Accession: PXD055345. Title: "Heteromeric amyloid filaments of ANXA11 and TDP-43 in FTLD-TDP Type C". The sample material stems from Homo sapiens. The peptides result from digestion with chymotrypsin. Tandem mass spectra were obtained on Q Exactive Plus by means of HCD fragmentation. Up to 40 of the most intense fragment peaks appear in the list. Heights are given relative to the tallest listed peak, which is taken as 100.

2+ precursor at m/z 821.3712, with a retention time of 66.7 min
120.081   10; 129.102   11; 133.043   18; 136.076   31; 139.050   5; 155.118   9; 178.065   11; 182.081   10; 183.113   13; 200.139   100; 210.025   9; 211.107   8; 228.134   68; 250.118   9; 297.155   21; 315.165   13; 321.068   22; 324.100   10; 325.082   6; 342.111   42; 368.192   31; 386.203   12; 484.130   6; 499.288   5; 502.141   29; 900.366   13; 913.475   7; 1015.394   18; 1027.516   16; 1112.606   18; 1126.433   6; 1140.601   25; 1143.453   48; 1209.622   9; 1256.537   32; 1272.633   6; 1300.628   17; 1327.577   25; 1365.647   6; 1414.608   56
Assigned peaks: 182.081 y1, 342.111 y2, 502.141 y3, 900.366 y6, 1015.394 y7, 1143.453 y8, 1256.537 y9, 1327.577 y10, 1414.608 y11, 228.134 b2, 315.165 b3, 386.203 b4, 499.288 b5, 1027.516 b9, 1140.601 b10, 1300.628 b11, 324.100 y2-18, 484.130 y3-18, 1126.433 y8-17, 211.107 b2-17, 297.155 b3-18, 368.192 b4-18, 200.139 a2, 1112.606 a10, 1272.633 a11, 321.068 int(C[+57.0215]C[+57.0215]), 133.043 C(cam) immonium, 136.076 Y immonium
Proposed sequence: NLSAIQDREIC[+57.0215]C[+57.0215]Y, 99%
PTMs: carbamidomethylation on C11 and carbamidomethylation on C12 | Formula: C67H108N20O24S2 | Calculated monoisotopic mass: 1640.7287 Da | Precursor mass error: -0.5 ppm | Bonds covered: 10 of 12 | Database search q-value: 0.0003 | Neutral mass: 1640.728 Da | Order taken from the database: N1-L2, R8-E9